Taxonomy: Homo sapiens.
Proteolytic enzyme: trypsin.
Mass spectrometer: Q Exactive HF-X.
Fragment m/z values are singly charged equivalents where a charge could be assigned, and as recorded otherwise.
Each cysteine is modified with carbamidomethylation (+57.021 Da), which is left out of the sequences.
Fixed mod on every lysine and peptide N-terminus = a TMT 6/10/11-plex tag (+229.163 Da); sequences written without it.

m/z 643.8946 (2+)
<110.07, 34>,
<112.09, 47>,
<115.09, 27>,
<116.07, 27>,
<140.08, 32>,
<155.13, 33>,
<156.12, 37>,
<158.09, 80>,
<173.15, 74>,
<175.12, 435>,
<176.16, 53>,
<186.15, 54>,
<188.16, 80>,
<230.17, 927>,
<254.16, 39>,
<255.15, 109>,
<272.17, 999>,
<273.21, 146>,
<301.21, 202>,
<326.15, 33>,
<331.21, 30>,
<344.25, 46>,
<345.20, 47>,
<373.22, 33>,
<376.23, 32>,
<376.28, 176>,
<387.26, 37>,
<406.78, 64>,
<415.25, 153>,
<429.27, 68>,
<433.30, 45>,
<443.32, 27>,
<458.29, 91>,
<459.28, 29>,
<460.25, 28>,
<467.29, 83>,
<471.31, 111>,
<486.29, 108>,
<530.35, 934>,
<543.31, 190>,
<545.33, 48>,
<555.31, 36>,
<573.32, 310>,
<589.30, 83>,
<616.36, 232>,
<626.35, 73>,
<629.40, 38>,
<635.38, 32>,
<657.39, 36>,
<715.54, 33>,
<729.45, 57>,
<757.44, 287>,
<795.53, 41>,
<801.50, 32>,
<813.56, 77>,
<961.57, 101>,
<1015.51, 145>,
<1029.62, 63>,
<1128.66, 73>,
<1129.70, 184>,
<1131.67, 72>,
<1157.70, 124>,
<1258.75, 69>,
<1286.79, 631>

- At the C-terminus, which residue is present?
  That is lysine (K).

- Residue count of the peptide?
  9 residues.

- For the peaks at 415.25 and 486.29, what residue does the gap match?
  With a residue mass of 71.04, alanine (A) matches the gap of 71.04.

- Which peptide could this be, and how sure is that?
  ANASAIPGK [99%]

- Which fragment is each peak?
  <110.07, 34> unknown,
<112.09, 47> unknown,
<115.09, 27> unknown,
<116.07, 27> unknown,
<140.08, 32> unknown,
<155.13, 33> unknown,
<156.12, 37> unknown,
<158.09, 80> unknown,
<173.15, 74> unknown,
<175.12, 435> unknown,
<176.16, 53> unknown,
<186.15, 54> unknown,
<188.16, 80> unknown,
<230.17, 927> cleaved tag,
<254.16, 39> unknown,
<255.15, 109> unknown,
<272.17, 999> unknown,
<273.21, 146> a1,
<301.21, 202> b1,
<326.15, 33> unknown,
<331.21, 30> unknown,
<344.25, 46> unknown,
<345.20, 47> unknown,
<373.22, 33> unknown,
<376.23, 32> unknown,
<376.28, 176> y1,
<387.26, 37> a2,
<406.78, 64> unknown,
<415.25, 153> b2,
<429.27, 68> unknown,
<433.30, 45> y2,
<443.32, 27> unknown,
<458.29, 91> a3,
<459.28, 29> unknown,
<460.25, 28> unknown,
<467.29, 83> unknown,
<471.31, 111> unknown,
<486.29, 108> b3,
<530.35, 934> y3,
<543.31, 190> unknown,
<545.33, 48> a4,
<555.31, 36> b4-H2O,
<573.32, 310> b4,
<589.30, 83> unknown,
<616.36, 232> unknown,
<626.35, 73> b5-H2O,
<629.40, 38> unknown,
<635.38, 32> precursor-NH3++,
<657.39, 36> unknown,
<715.54, 33> unknown,
<729.45, 57> a6,
<757.44, 287> b6,
<795.53, 41> unknown,
<801.50, 32> y6,
<813.56, 77> unknown,
<961.57, 101> unknown,
<1015.51, 145> unknown,
<1029.62, 63> unknown,
<1128.66, 73> unknown,
<1129.70, 184> unknown,
<1131.67, 72> unknown,
<1157.70, 124> unknown,
<1258.75, 69> unknown,
<1286.79, 631> precursor

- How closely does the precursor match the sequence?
  We calculate m/z 643.8953, so the error is -1.0 ppm.

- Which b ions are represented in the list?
  b1, b2, b3, b4 and b6.

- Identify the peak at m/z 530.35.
  m/z: 530.35 | Ion: y3 | Description: the last 3 residues (PGK), charge 1+